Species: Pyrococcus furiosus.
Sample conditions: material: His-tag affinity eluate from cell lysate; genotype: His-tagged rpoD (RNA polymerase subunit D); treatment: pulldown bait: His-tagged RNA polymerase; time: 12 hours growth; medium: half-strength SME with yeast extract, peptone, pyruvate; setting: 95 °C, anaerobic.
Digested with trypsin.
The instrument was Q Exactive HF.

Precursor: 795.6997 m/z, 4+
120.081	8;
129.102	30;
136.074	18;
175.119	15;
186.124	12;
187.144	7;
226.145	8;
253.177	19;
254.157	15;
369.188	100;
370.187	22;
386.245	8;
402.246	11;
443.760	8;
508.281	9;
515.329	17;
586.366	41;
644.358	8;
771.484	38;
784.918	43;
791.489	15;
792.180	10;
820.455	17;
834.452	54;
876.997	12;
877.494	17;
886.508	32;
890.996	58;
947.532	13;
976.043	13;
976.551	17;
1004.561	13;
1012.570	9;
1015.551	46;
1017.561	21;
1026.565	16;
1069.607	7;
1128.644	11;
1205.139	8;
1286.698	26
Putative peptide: RPDPTLWRVYLNGVLIGTIEDGKALVQR (confidence 0.99)
Calculated mass: 3178.7615 Da
Error: +2.6 ppm
Intensity explained: 76%
Bonds covered: 15 of 27
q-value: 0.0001
From protein: DNA-directed RNA polymerase subunit beta (PF1564, Q8U0M3)
Species: Pyrococcus furiosus
Precursor neutral mass: 3178.770 Da
Order taken from the database: R1-P2, P4-G13, G22-K23, V26-Q27
Peaks accounted for: 175.119 y1, 402.246 y3, 515.329 y4, 586.366 y5, 771.484 y7, 386.245 y7 2+, 886.508 y8, 443.760 y8 2+, 1015.551 y9, 508.281 y9 2+, 1128.644 y10, 1286.698 y12, 254.157 b2, 369.188 b3, 784.918 b13 2+, 834.452 b14 2+, 890.996 b15 2+, 947.532 b16 2+, 976.043 b17 2+, 1026.565 b18 2+, 1205.139 b21 2+, 1017.561 b18-H2O 2+, 186.124 internal-GK, 136.074 immonium Y, 976.551 b17 2+ iso1